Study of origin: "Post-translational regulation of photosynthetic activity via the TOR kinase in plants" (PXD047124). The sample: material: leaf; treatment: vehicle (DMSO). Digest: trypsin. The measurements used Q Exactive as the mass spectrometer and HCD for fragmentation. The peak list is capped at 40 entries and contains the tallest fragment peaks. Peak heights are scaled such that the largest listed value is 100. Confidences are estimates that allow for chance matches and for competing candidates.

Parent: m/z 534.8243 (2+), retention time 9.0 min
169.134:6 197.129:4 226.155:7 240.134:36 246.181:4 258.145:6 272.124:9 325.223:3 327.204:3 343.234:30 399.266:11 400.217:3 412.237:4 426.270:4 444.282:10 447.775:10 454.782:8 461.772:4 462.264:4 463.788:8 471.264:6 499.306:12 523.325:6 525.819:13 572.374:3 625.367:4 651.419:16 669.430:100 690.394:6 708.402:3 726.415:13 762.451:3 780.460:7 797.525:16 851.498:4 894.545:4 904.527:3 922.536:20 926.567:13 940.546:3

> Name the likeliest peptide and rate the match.
  AAEKPKTPVK - very strong, 99%

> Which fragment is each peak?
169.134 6 PV-CO internal
197.129 4 PV internal
226.155 7 KP internal
240.134 36 b_5-H2O++
246.181 4 y_2
258.145 6 EK internal
272.124 9 b_3
325.223 3 y_3-H2O
327.204 3 PKT internal
343.234 30 y_3
399.266 11 y_7++
400.217 3 b_4
412.237 4 b_8++
426.270 4 y_4-H2O
444.282 10 y_4
447.775 10 unassigned
454.782 8 y_8-H2O++
461.772 4 b_9++
462.264 4 unassigned
463.788 8 y_8++
471.264 6 unassigned
499.306 12 y_9++
523.325 6 PKTPV internal
525.819 13 prec-H2O++
572.374 3 y_5
625.367 4 b_6
651.419 16 y_6-H2O
669.430 100 y_6
690.394 6 unassigned
708.402 3 b_7-H2O
726.415 13 b_7
762.451 3 unassigned
780.460 7 unassigned
797.525 16 y_7
851.498 4 unassigned
894.545 4 a_9
904.527 3 b_9-H2O
922.536 20 b_9
926.567 13 y_8
940.546 3 unassigned

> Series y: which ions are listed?
y2, y3, y4, y5, y6, y7, y8 and y9.